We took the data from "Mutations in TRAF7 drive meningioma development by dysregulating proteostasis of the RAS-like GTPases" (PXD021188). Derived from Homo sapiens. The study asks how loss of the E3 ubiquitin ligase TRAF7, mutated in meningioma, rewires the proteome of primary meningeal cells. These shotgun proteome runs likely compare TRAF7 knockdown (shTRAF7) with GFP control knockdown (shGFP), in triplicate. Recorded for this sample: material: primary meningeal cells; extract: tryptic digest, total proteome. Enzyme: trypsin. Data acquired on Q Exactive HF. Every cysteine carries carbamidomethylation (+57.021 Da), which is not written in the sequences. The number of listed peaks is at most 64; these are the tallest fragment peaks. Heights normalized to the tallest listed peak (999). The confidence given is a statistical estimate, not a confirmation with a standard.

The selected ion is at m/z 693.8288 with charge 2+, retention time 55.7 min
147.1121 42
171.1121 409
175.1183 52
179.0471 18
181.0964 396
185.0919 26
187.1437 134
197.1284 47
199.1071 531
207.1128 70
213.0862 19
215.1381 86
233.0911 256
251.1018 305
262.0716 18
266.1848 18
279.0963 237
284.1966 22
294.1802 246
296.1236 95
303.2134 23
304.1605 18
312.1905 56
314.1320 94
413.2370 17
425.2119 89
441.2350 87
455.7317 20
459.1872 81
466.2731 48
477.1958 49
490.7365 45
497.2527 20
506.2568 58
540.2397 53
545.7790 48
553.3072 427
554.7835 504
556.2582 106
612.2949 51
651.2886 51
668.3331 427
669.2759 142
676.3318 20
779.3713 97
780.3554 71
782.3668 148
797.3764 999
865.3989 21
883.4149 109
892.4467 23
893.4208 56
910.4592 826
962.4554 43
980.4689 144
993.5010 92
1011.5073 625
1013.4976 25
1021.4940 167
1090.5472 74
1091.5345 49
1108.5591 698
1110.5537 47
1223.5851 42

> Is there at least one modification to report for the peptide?
No, none to report.

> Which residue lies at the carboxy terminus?
That is lysine (K).

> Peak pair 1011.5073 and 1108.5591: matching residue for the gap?
They sit 97.0518 apart, and that matches proline (P) (residue mass 97.0528).

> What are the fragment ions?
  147.1121 y1
  171.1121 internal PT-CO
  181.0964 internal PT-H2O
  185.0919 internal DP-CO
  187.1437 internal TI-CO
  197.1284 internal TI-H2O
  199.1071 internal PT
  213.0862 internal DP
  215.1381 internal TI
  251.1018 a2
  279.0963 b2
  294.1802 internal PTI-H2O
  296.1236 internal DPT-H2O
  303.2134 y2
  312.1905 internal PTI
  314.1320 internal DPT
  441.2350 internal PTIE
  455.7317 y7^2+
  459.1872 b4-H2O
  466.2731 y3
  477.1958 b4
  497.2527 y8-H2O^2+
  506.2568 y8^2+
  545.7790 y9-H2O^2+
  553.3072 y4
  554.7835 y9^2+
  556.2582 internal PTIED
  612.2949 y10^2+
  668.3331 y5
  779.3713 y6-H2O
  780.3554 y6-NH3
  797.3764 y6
  892.4467 y7-H2O
  910.4592 y7
  993.5010 y8-H2O
  1011.5073 y8
  1090.5472 y9-H2O
  1091.5345 y9-NH3
  1108.5591 y9
  1223.5851 y10

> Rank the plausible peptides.
YDPTIEDSYRK 99%